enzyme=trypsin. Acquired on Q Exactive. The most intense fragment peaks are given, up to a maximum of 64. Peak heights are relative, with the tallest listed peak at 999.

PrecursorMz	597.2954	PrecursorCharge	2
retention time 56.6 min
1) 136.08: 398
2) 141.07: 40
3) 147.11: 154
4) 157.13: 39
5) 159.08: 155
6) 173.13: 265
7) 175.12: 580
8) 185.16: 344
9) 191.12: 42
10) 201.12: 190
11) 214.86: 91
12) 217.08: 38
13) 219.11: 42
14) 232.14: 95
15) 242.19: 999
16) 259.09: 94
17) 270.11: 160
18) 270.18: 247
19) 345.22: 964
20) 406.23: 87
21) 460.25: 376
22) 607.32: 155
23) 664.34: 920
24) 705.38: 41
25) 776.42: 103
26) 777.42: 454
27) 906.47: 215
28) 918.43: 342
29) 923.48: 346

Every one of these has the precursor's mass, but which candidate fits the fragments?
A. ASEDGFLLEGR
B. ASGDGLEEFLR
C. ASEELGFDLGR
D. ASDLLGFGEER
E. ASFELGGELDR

Option C: ASEELGFDLGR. How many b and y ions match? 4 for A, 2 for B, 9 for C, 2 for D and 2 for E.

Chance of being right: 99%
Fragment assignments: 141.07 -> b2-H2O; 159.08 -> b2; 175.12 -> y1; 217.08 -> SE internal; 232.14 -> y2; 259.09 -> EE internal; 270.11 -> b3-H2O; 345.22 -> y3; 460.25 -> y4; 607.32 -> y5; 664.34 -> y6; 777.42 -> y7; 906.47 -> y8